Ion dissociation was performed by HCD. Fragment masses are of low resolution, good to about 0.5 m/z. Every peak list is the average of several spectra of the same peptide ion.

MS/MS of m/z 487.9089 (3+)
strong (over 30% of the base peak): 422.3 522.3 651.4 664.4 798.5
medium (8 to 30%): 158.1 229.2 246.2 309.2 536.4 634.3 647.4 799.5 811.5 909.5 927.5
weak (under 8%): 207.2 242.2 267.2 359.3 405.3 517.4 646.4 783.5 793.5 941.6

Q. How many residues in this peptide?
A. Length: 12 residues.

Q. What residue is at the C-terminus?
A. Arginine, R.

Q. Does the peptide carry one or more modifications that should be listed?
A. The answer is no.

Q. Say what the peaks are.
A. 522.3 = y4, 422.3 = b4, 651.4 = y5, 664.4 = b6, 798.5 = y6, 309.2 = b3, 246.2 = y2, 927.5 = y7, 799.5 = y6 M+1, 909.5 = y7-H2O, 229.2 = y2-NH3, 811.5 = b7, 158.1 = y1-NH3, 647.4 = b6-NH3, 634.3 = y5-NH3, 405.3 = b4-NH3, 646.4 = b6-H2O, 517.4 = b5-H2O, 793.5 = b7-H2O

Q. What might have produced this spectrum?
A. HNGILEFEEFAR
ID confidence: high

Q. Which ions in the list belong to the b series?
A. b3, b4, b6 and b7.

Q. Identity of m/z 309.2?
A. That's b3 at m/z 309.2, in other words the first 3 residues (HNG), charge 1+.